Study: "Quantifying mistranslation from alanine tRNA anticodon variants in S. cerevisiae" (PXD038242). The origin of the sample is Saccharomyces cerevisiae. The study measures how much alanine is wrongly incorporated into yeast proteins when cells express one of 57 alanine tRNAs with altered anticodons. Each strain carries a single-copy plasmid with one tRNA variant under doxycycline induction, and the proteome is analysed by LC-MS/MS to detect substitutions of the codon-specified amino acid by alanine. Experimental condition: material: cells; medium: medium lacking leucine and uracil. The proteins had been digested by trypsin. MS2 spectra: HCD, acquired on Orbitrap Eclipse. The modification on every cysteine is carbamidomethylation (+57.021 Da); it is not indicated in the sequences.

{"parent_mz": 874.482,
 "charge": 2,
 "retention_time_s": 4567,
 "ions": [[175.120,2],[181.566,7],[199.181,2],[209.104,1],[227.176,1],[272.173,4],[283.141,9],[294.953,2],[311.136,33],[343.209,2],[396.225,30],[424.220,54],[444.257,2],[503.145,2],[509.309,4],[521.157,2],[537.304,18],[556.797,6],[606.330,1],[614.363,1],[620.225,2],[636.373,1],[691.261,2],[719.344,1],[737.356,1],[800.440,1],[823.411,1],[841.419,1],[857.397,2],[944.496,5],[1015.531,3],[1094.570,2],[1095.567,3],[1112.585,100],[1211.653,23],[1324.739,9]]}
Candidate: [Gln->pyro-Glu]-QAGAIIVPAGSWK[Acetyl]TAPR
Probability correct: 0.99
Could also be: none in contention
Molecular formula: C80H126N22O22; Bond coverage: 12 of 16; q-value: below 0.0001; From protein: Saccharopine dehydrogenase [NAD(+), L-lysine-forming] (LYS1, P38998); Location: 53-69; Observed mass: 1746.949 Da; Stretches of unproven order: Q1-A4, G10-S11
Annotation:
- 1112.585: y10
- 424.220: b5
- 311.136: b4
- 396.225: a5
- 1211.653: y11
- 537.304: b6
- 1324.739: y12
- 283.141: a4
- 556.797: y10^2+
- 944.496: y8
- 272.173: y2
- 509.309: a6
- 1015.531: y9
- 1095.567: y10-NH3
- 175.120: y1
- 1094.570: y10-H2O
- 199.181: II-CO internal
- 444.257: y4
- 343.209: y3
- 614.363: y5
- 800.440: y6
- 636.373: b7
- 227.176: II internal
- 606.330: y11^2+